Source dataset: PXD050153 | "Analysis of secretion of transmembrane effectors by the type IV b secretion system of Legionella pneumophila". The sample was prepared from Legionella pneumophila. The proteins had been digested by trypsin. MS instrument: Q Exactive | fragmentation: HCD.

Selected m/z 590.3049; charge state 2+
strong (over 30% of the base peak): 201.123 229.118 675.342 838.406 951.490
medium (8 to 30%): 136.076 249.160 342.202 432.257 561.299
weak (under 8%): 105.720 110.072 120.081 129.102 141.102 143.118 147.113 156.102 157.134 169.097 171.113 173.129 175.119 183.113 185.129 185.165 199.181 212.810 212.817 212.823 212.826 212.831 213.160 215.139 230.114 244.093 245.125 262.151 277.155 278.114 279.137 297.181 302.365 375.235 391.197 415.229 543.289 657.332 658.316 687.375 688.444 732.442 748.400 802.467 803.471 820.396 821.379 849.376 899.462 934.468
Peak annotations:
ion	m/z
y1 +R	175.119
y2 +S	262.151
y3 +I	375.235
y4 +G	432.257
y5 +E	561.299
y6 +N	675.342
y7 +Y	838.406
y8 +L	951.490
b2 +DI	229.118
b3 +L	342.202
y2-NH3	245.125
y4-NH3	415.229
y5-H2O	543.289
y6-H2O	657.332
y6-NH3	658.316
y7-H2O	820.396
y7-NH3	821.379
y8-NH3	934.468
a2	201.123
int(GI-CO)	143.118
int(GI)	171.113
int(NE)	244.093
int(LY-CO)	249.160
int(LY)	277.155
int(YN)	278.114
int(LYN)	391.197
immonium Y	136.076
Match: DILYNEGISR (high, 99%)
Elemental formula: C51H82N14O18
Error: +1.8 ppm
Source protein: Protein RecA (recA, Q05358)
Position in protein: 261-270
Taxon: Legionella pneumophila
Precursor neutral mass: 1178.595 Da
Termini: one end was not made by the enzyme
Order not fixed by the main ion series: D1-I2